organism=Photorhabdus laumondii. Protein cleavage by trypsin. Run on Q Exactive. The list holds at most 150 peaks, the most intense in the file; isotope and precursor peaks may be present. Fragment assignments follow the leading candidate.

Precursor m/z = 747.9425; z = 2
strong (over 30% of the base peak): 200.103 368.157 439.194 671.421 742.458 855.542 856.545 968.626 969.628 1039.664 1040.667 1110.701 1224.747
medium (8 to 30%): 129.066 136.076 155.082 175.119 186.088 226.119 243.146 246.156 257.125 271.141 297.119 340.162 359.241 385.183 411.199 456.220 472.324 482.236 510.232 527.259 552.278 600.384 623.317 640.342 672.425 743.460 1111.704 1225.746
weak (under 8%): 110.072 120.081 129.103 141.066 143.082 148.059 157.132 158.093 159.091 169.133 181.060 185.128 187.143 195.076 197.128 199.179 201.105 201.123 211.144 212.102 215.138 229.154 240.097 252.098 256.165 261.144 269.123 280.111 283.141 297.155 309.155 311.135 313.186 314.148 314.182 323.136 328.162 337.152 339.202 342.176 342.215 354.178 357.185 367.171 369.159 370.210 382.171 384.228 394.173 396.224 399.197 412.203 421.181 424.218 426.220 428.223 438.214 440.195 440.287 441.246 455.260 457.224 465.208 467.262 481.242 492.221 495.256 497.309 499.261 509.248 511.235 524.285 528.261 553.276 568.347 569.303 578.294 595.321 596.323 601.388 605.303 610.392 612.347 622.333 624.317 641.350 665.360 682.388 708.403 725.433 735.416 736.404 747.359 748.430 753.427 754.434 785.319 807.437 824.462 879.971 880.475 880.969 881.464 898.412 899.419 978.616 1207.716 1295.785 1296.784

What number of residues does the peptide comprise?
Residues: 16.

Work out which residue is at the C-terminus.
Arginine (R)

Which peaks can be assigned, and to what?
175.12: y_1 +R, 246.16: y_2 +A, 359.24: y_3 +L, 472.32: y_4 +I, 600.38: y_5 +Q, 671.42: y_6 +A, 742.46: y_7 +A, 855.54: y_8 +L, 968.63: y_9 +L, 1039.66: y_10 +A, 1110.70: y_11 +A, 1224.75: y_12 +N, 1295.79: y_13 +A, 129.07: b_2 +AG, 200.10: b_3 +A, 271.14: b_4 +A, 385.18: b_5 +N, 456.22: b_6 +A, 527.26: b_7 +A, 640.34: b_8 +L, 753.43: b_9 +L, 824.46: b_10 +A, 158.09: y_1-NH3, 342.22: y_3-NH3, 725.43: y_7-NH3, 1207.72: y_12-NH3, 367.17: b_5-H2O, 368.16: b_5-NH3, 438.21: b_6-H2O, 439.19: b_6-NH3, 509.25: b_7-H2O, 510.23: b_7-NH3, 622.33: b_8-H2O, 623.32: b_8-NH3, 735.42: b_9-H2O, 736.40: b_9-NH3, 807.44: b_10-NH3, 243.15: a_4, 357.19: a_5, 428.22: a_6, 499.26: a_7, 612.35: a_8, 143.08: int. AA, 157.13: int. AL-CO, 185.13: int. AL, 186.09: int. AN, 256.17: int. AAL, 257.13: int. AAN, 313.19: int. AQI, 314.15: int. GAAN, 328.16: int. AANA, 370.21: int. NAAL, 384.23: int. LAAQ, 201.11: b_3 isotope, 369.16: b_5-NH3 isotope, 440.20: b_6-NH3 isotope, 457.22: b_6 isotope, 511.24: b_7-NH3 isotope, 528.26: b_7 isotope, 601.39: y_5 isotope, 624.32: b_8-NH3 isotope, 641.35: b_8 isotope, 672.43: y_6 isotope, 743.46: y_7 isotope, 754.43: b_9 isotope, 856.55: y_8 isotope, 969.63: y_9 isotope, 1040.67: y_10 isotope, 1111.70: y_11 isotope, 1225.75: y_12 isotope, 1296.78: y_13 isotope

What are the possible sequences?
1) AGAANAALLAAQILAR - 99%